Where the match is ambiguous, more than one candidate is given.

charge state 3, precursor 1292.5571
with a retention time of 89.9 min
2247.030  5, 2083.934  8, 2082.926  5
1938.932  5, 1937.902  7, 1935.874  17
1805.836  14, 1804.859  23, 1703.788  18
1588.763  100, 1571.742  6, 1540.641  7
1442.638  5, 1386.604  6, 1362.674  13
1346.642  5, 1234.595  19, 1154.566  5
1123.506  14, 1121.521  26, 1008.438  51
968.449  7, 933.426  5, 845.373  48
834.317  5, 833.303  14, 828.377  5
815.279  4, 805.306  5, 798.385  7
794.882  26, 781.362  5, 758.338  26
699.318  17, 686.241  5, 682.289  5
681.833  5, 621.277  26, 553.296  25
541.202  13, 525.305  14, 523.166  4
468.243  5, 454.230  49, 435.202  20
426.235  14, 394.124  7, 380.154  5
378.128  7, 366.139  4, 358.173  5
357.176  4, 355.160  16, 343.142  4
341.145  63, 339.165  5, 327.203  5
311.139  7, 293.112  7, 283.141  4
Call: NMPENLVYEYDDFYFMTDPEQLIYSHWC[+57.0215]QK
Certainty: very strong
PTMs: carbamidomethylation on C28
Theoretical neutral mass: 3874.6630 Da
Intensity explained: 81%
Backbone bonds with an ion: 17 of 29
From protein: Transglutaminase-like domain-containing protein (DPMN_165243, A0A9D4EVQ6)
Observed mass: 3874.649 Da
Order not fixed by the main ion series: N1-P3, E4-L6, Y8-F13, P19-E20, C28-K30
Fragment matches: 293.112: int(YE) | 311.139: y4²⁺ | 327.203: int(NLV) | 339.165: int(ENL-H2O) | 341.145: int(PEN) | 343.142: b3 | 355.160: int(PEQ) | 357.176: int(ENL) | 378.128: int(DDF) | 394.124: int(YDD) | 435.202: y3 | 454.230: int(PENL) | 468.243: int(PEQL) | 523.166: int(EYDD) | 553.296: int(PENLV) | 621.277: y4 | 681.833: y10²⁺ | 682.289: b6-NH3 | 699.318: b6 | 758.338: y5 | 781.362: b7-NH3 | 794.882: y12²⁺ | 798.385: b7 | 845.373: y6 | 968.449: y15²⁺ | 1008.438: y7 | 1121.521: y8 | 1123.506: y17²⁺ | 1234.595: y9 | 1362.674: y10 | 1571.742: y12-NH3 | 1588.763: y12 | 1703.788: y13 | 1804.859: y14 | 1935.874: y15 | 2082.926: y16 | 2083.934: y16+i

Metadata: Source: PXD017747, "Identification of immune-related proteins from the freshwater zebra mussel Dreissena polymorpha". The biological material was derived from Dreissena polymorpha. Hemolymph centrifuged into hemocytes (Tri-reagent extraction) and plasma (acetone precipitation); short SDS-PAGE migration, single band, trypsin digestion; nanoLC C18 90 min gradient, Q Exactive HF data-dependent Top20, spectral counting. The protease used was trypsin. For these measurements the instrument was Q Exactive HF.